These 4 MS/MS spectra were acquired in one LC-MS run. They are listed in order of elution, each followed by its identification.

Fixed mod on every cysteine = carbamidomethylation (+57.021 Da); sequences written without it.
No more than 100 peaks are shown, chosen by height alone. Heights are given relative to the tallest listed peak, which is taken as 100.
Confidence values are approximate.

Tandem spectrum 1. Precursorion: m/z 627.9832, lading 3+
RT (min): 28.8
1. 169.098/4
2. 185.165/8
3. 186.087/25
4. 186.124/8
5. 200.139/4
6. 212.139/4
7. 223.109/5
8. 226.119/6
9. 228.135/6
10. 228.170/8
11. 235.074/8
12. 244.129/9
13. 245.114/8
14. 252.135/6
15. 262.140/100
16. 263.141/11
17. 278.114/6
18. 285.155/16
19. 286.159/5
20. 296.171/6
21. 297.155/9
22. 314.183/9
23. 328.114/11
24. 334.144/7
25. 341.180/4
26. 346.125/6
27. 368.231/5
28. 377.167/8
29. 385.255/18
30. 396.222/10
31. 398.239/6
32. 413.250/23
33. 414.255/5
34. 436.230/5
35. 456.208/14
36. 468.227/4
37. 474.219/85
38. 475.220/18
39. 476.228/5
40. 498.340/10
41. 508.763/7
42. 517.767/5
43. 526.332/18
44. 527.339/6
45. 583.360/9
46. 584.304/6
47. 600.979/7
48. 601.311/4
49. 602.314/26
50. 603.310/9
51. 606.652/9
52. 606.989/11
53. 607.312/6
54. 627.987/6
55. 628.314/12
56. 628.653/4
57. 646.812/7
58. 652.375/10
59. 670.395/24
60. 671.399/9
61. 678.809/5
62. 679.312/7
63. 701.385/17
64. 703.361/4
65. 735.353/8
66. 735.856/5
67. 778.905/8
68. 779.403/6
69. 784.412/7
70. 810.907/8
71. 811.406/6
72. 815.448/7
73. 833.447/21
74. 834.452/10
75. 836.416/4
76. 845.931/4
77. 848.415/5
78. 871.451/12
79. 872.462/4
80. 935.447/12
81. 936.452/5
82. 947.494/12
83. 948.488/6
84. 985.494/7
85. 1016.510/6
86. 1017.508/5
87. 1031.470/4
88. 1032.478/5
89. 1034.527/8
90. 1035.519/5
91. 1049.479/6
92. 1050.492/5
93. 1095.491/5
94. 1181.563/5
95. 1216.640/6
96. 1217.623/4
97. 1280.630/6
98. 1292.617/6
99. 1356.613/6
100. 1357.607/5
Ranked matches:
1. KGQVIGSYNSM(ox)VKPDDK (0.99)
Calculated mass: 1880.9302 Da; Residues whose order the peaks leave open: K1-G2, D16-K17
Peak assignments:
- b2-NH3, 169.098
- internal GQ, 186.087
- b2, 186.124
- internal QV-CO, 200.139
- internal QV, 228.135
- internal VK, 228.170
- internal SM(ox), 235.074
- y2-H2O, 244.129
- y2-NH3, 245.114
- y2, 262.140
- y2+i, 263.141
- internal YN, 278.114
- internal GQV, 285.155
- internal GQV+i, 286.159
- b3-H2O, 296.171
- b3-NH3, 297.155
- b3, 314.183
- internal PDD, 328.114
- internal SM(ox)V, 334.144
- internal KPD, 341.180
- y3, 377.167
- a4, 385.255
- b4-NH3, 396.222
- internal GQVI, 398.239
- b4, 413.250
- b4+i, 414.255
- y8-CH4SO^2, 436.230
- y4-H2O, 456.208
- y8^2, 468.227
- y4, 474.219
- y4+i, 475.220
- y4+2i, 476.228
- a5, 498.340
- b10-H2O^2, 508.763
- b10^2, 517.767
- b5, 526.332
- b5+i, 527.339
- b6, 583.360
- y5-H2O, 584.304
- y5, 602.314
- p-CH4SO^3, 606.652
- p-CH4SO^3+i, 606.989
- p^3, 627.987
- y12-CH4SO^2, 646.812
- b7-H2O, 652.375
- b7, 670.395
- b7+i, 671.399
- y12^2, 678.809
- y12^2+i, 679.312
- y6, 701.385
- y13^2, 735.353
- y13^2+i, 735.856
- b15^2, 810.907
- b15^2+i, 811.406
- b8-H2O, 815.448
- b8, 833.447
- b8+i, 834.452
- y7, 848.415
- y8-CH4SO, 871.451
- y8, 935.447
- y8+i, 936.452
- b9, 947.494
- y9-CH4SO, 985.494
- b10-H2O, 1016.510
- b10-H2O+i, 1017.508
- y9-NH3, 1032.478
- b10, 1034.527
- b11, 1181.563
- b12-CH4SO, 1216.640
- b12, 1280.630
- y12-CH4SO, 1292.617
- y12, 1356.613
- y12+i, 1357.607

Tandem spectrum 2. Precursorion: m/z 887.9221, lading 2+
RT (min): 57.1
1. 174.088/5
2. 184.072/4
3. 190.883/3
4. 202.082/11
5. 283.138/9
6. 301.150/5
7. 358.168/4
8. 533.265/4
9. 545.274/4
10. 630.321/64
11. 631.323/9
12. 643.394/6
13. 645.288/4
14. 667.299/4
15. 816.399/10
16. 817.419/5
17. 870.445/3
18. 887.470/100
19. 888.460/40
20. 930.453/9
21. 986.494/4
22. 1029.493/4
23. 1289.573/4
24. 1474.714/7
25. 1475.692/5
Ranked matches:
1. NSVGEGTTVNWPGGGTGGK (0.99)
Calculated mass: 1773.8282 Da; Residues whose order the peaks leave open: N1-S2, E5-T7, G13-K19
Peak assignments:
- a2, 174.088
- b2-H2O, 184.072
- b2, 202.082
- b3-H2O, 283.138
- b3, 301.150
- b4, 358.168
- y7, 533.265
- y8, 630.321
- y8+i, 631.323
- b7, 645.288
- y9, 816.399
- y10, 930.453
- y11, 1029.493
- y16, 1474.714

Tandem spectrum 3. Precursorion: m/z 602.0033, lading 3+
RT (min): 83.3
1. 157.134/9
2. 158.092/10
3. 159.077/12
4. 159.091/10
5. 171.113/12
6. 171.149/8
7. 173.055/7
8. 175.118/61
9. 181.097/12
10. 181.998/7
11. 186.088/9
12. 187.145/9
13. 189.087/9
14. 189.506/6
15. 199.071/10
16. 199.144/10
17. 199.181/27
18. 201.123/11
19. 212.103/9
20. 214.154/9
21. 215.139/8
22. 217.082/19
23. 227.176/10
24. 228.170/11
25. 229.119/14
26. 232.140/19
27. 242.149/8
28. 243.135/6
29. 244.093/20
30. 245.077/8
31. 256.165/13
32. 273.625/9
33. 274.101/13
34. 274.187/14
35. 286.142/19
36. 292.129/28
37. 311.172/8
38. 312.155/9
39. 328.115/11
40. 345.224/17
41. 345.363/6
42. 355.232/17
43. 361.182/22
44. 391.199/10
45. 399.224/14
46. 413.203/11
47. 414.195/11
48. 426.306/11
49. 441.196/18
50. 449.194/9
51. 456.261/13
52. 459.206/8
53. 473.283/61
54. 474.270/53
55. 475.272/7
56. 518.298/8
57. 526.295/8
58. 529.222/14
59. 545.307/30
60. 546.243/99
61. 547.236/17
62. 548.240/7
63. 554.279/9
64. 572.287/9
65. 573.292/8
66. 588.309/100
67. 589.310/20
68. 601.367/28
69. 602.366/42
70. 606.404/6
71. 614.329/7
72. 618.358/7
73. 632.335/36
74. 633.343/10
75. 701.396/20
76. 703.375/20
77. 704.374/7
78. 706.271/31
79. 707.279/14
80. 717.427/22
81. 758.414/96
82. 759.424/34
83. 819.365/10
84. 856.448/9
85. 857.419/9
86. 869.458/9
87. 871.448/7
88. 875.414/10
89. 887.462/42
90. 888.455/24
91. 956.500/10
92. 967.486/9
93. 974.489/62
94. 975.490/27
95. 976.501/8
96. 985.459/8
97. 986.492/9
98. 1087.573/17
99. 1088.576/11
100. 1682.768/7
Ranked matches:
1. VKVVYQLSEGIDQAVR (0.99)
Calculated mass: 1802.9890 Da; Residues whose order the peaks leave open: V1-K2, Y5-Q6
Peak assignments:
- y1-NH3, 158.092
- y1, 175.118
- b2, 228.170
- internal SEG, 274.101
- y2, 274.187
- y5-NH3^2, 286.142
- y3, 345.224
- internal VYQ, 391.199
- internal GIDQ, 414.195
- b4, 426.306
- y4, 473.283
- y5, 588.309
- y5+i, 589.310
- y6, 701.396
- b6, 717.427
- y7, 758.414
- y7+i, 759.424
- y8, 887.462
- y9, 974.489
- y9+i, 975.490
- y9+2i, 976.501
- y10, 1087.573
- y10+i, 1088.576
Further peaks fit a co-eluting peptide: ILDGLQTDELCPCNR, 3+, precursor 601.95. Ions: b2 227.176, b4 399.224, y3 449.194, y4 546.243, y5 706.271

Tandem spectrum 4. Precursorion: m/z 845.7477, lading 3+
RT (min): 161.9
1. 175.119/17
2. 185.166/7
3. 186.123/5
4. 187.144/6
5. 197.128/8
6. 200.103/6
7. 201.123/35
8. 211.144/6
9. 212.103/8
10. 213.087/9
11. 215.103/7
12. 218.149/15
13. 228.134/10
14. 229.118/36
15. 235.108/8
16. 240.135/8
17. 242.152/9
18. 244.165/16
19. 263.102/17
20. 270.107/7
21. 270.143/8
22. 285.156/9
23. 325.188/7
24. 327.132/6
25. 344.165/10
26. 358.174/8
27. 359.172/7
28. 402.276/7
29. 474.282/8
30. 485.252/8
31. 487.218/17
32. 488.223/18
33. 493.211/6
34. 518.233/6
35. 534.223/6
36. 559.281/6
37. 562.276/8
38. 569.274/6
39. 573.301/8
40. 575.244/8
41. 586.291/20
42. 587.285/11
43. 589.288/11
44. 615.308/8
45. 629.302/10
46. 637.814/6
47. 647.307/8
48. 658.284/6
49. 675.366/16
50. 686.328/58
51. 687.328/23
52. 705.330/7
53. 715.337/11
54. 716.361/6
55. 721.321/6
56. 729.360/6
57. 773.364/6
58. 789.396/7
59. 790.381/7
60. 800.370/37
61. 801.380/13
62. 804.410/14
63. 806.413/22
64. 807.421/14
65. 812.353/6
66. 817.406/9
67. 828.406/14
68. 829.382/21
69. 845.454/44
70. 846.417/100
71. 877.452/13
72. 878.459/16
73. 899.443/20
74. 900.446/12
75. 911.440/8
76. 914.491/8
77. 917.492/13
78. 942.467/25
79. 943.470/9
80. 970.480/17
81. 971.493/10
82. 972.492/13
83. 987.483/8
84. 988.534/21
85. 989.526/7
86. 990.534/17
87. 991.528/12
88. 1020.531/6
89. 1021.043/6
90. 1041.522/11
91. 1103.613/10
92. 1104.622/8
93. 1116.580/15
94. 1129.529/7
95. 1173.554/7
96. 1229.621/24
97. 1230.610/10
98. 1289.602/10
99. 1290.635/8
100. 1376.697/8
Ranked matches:
1. FDEPFTNLLTQGMVLNETFYR (0.90)
Calculated mass: 2534.2152 Da; Residues whose order the peaks leave open: F1-D2, E3-Q11, G12-M13, F19-Y20
Peak assignments:
- y1, 175.119
- a2, 235.108
- b2, 263.102
- y5^2, 358.174
- y3, 485.252
- y4-NH3, 569.274
- y4, 586.291
- y10^2, 615.308
- y5, 715.337
- y6-NH3, 812.353
- y6, 829.382
- y7, 942.467
- y7+i, 943.470
- y8, 1041.522
- y10, 1229.621
- b11-NH3, 1289.602

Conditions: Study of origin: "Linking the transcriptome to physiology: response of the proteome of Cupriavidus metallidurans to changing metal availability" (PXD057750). The sample under study is from Cupriavidus metallidurans CH34. Conditions of this sample: medium: Tris-buffered mineral salt medium with sodium gluconate. The proteins underwent trypsin digestion. The instrument was Orbitrap Exploris 480, and the fragmentation method was HCD.